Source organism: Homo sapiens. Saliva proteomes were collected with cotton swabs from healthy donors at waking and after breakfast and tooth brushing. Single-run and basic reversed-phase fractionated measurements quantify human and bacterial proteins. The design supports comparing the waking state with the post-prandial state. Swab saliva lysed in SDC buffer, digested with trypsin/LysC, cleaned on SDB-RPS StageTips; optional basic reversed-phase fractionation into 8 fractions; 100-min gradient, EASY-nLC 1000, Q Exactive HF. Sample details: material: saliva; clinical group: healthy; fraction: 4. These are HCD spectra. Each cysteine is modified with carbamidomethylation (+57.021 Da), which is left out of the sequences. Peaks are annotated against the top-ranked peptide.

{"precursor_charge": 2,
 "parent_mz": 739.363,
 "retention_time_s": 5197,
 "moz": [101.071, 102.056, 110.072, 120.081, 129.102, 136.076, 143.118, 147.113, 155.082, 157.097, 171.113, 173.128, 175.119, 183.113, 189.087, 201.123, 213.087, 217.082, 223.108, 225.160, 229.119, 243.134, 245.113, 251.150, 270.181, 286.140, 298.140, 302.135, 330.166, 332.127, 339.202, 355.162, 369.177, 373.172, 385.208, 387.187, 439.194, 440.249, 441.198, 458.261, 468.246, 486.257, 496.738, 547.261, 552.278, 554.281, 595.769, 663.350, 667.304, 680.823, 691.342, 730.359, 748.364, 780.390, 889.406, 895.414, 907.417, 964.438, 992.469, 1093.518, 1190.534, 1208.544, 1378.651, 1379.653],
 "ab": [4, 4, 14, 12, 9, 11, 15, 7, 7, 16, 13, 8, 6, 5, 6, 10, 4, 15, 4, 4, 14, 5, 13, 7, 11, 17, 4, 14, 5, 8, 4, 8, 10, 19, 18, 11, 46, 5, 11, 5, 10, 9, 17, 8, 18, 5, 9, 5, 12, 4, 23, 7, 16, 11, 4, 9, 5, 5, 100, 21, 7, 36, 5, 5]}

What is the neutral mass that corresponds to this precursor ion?
1476.711 Da. Working: subtract the proton mass 1.00728 from the m/z, then multiply by 2.

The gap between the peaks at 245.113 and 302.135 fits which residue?
Gap of 57.022 observed, consistent with residue mass 57.021 for glycine (G).

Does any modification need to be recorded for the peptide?
No, nothing to report.

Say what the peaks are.
mz,ion
992.469,y9
439.194,y4
1208.544,y11
691.342,internal PDIDIH
1093.518,y10
385.208,b4
552.278,y5
286.140,internal GID
496.738,y9^2
157.097,b2
143.118,internal GI-CO
217.082,internal DT
110.072,imm. H
302.135,y3
229.119,internal ID
245.113,y2
171.113,internal GI
667.304,y6
780.390,y7
387.187,internal GIDT
270.181,b3
441.198,internal PDID
468.246,b5-H2O
201.123,internal ID-CO
129.102,a2
595.769,y11-H2O^2
486.257,b5
895.414,y8
547.261,y10^2
730.359,p-H2O^2
1190.534,y11-H2O
155.082,internal GP
251.150,internal IH
189.087,internal DT-CO
1379.653,y13 13C
554.281,internal PDIDI
330.166,internal IDT
1378.651,y13
458.261,a5
102.056,imm. E
680.823,y13-H2O^2
213.087,internal PD

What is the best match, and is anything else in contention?
VGIDTPDIDIHGPE (prob. 99%)

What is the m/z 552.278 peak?
The ion y5 gives the peak at m/z 552.278; it corresponds to the last 5 residues (IHGPE), charge 1+.